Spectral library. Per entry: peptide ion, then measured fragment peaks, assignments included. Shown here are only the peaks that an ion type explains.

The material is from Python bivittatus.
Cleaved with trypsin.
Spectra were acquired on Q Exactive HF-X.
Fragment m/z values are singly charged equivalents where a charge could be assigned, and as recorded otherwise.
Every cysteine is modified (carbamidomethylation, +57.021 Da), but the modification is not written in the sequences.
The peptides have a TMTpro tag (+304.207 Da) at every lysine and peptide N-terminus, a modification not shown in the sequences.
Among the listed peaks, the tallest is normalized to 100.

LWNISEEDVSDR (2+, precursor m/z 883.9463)
158.092 4 y1-NH3
175.119 39 y1
305.214 14 cleaved tag
360.151 3 y3-NH3
377.178 4 y3
390.303 13 a1
418.299 29 b1
476.246 37 y4
591.273 8 y5
604.378 7 b2
718.421 15 b3
720.316 7 y6
831.505 10 b4
936.391 10 y8
1049.475 5 y9
1163.518 9 y10
1291.649 9 b8
1349.598 20 y11
1766.889 100 p
Confidence: high

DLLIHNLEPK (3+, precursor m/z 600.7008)
110.072 100 Imm-H
200.139 9 int(NL-CO)
228.134 7 int(NL)
252.109 16 int(HN)
305.215 15 cleaved tag
365.193 4 int(IHN)
420.241 15 b1
451.320 27 y1
533.326 27 b2
548.373 81 y2
618.415 7 a3
646.410 62 b3
659.405 11 y3-H2O
677.415 7 y3
731.499 6 a4
759.494 68 b4
790.500 7 y4
896.553 26 b5
904.543 7 y5
982.601 5 a6
1010.595 38 b6
1041.603 5 y6
1123.679 7 b7
Confidence: high